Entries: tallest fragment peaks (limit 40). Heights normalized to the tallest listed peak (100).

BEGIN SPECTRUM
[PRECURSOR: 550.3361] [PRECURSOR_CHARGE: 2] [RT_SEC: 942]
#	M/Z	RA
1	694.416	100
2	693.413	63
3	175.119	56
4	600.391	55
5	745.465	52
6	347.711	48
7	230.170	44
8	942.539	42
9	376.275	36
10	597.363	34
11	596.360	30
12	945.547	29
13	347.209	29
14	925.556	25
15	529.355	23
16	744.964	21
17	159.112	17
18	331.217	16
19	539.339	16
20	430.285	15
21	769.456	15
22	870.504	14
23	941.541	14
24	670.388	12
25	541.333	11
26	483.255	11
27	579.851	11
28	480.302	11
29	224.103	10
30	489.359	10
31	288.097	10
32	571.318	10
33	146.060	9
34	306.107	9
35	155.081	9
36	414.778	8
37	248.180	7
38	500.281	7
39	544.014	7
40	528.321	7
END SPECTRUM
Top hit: [TMT6plex]-TVVAPLDR
Confidence: high
Modifications: a TMT 6/10/11-plex tag on the N-terminus
Molecular formula: C46[13C]4H87N12[15N]O14
Theoretical neutral mass: 1098.6600 Da
Mass error: -2.1 ppm
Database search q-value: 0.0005
Precursor neutral mass: 1098.658 Da
Labelled peaks: 175.119 [y1+] | 230.170 [cleaved tag] | 331.217 [b1+] | 430.285 [b2+] | 483.255 [y4-NH3+] | 500.281 [y4+] | 529.355 [b3+] | 541.333 [parent-H2O++] | 571.318 [y5+] | 600.391 [b4+] | 670.388 [y6+] | 769.456 [y7+] | 925.556 [b7+]

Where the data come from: Sample from Thermochaetoides thermophila. Sample details: strain: CGMCC 3.17990; material: mycelium; medium: CCM medium; time: 3 days growth; temperature: 30, 50 and 55 °C mixed in one TMT set; fraction: 5. The proteins had been digested by trypsin. Acquisition details: instrument Q Exactive Plus, fragmentation HCD.